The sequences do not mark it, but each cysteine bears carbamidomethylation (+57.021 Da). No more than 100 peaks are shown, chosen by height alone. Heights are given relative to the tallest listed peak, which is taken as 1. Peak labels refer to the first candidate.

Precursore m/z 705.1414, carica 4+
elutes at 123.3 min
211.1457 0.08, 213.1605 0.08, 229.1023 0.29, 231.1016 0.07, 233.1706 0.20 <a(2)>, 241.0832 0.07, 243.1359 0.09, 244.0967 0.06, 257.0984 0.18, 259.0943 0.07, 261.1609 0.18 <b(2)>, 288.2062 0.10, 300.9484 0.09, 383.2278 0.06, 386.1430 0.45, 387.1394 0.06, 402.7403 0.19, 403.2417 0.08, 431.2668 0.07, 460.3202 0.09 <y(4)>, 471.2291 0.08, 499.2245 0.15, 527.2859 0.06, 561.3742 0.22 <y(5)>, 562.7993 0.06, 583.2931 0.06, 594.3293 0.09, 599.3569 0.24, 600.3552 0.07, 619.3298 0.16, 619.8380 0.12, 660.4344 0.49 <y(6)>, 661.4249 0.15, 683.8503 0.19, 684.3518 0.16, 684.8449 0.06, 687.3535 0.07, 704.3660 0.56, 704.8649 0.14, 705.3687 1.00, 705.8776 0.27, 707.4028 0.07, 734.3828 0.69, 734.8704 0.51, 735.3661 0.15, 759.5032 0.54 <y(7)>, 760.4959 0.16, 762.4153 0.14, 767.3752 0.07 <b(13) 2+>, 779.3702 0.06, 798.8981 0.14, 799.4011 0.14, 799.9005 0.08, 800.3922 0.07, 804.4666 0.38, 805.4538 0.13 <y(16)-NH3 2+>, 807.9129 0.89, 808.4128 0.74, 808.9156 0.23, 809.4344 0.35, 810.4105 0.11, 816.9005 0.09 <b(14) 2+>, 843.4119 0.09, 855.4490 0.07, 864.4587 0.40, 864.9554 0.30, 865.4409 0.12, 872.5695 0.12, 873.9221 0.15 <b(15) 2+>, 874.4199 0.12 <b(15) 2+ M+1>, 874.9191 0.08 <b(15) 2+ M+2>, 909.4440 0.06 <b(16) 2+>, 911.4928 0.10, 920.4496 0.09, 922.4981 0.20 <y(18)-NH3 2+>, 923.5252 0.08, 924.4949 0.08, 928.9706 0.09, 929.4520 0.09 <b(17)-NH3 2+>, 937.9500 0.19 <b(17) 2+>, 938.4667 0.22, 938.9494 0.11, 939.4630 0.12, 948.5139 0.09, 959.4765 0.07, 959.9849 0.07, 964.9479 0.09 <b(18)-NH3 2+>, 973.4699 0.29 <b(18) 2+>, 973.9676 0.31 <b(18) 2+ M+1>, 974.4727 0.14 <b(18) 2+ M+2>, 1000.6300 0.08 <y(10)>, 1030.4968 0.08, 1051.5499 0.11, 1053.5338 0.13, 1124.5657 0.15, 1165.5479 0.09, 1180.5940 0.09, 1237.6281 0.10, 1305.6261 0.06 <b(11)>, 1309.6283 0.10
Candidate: LFLNED(-18.01)DKPHNPMVNAGAIVVTSLIK
Confidence in the match: outside chance, 15%
Runners-up: LFLNEDD(-18.01)KPHNPMVNAGAIVVTSLIK [outside chance, 15%]; LFLNE(-18.01)DDKPHNPMVNAGAIVVTSLIK [outside chance, 5%]; none of these [favoured, 65%]
Observed mass: 2816.536 Da

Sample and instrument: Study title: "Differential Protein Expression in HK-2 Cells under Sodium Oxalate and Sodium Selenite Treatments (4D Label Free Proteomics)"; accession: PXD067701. The sample comes from Homo sapiens. Experimental condition: strain: HK-2; material: cells. Protein digestion was performed with trypsin. Tandem mass spectra were obtained on Q Exactive by means of HCD fragmentation.